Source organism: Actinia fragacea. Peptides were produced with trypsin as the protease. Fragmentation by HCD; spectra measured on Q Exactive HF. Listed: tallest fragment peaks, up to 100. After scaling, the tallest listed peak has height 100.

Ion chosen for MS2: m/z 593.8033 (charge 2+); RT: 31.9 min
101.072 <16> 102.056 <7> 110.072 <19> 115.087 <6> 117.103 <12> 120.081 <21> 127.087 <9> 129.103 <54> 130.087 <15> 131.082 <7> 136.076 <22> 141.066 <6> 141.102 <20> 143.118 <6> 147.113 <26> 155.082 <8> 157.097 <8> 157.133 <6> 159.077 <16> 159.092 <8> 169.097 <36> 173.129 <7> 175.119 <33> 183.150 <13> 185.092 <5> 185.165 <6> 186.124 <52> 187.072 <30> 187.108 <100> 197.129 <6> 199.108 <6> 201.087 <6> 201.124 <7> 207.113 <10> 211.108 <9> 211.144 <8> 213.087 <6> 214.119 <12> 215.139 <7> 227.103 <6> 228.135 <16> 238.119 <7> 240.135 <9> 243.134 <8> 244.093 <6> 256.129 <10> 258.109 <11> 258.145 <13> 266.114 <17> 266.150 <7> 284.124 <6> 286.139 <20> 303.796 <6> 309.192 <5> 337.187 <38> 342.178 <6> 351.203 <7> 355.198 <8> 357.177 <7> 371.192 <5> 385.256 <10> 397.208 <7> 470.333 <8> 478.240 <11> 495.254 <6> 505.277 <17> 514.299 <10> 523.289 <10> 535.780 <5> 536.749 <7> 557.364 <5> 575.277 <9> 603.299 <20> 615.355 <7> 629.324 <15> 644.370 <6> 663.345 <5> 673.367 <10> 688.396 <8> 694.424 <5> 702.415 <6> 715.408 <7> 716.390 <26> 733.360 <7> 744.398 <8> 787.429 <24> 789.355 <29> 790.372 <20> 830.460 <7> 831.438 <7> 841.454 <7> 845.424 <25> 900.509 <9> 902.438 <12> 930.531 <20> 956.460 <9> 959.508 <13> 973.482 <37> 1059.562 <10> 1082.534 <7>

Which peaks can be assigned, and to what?
y1 175.119
y4 603.299
y5 716.390
y6 845.424
y7 973.482
b2 214.119
b3 342.178
y7-NH3 956.460
y7-H2O²⁺ 478.240
a2 186.124
imm(Q) 101.072
imm(E) 102.056
imm(W) 159.092

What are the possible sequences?
NVQEINWQR, almost certain, 99%

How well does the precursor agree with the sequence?
Calc. m/z 593.8018, error +2.5 ppm.

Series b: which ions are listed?
b2 and b3.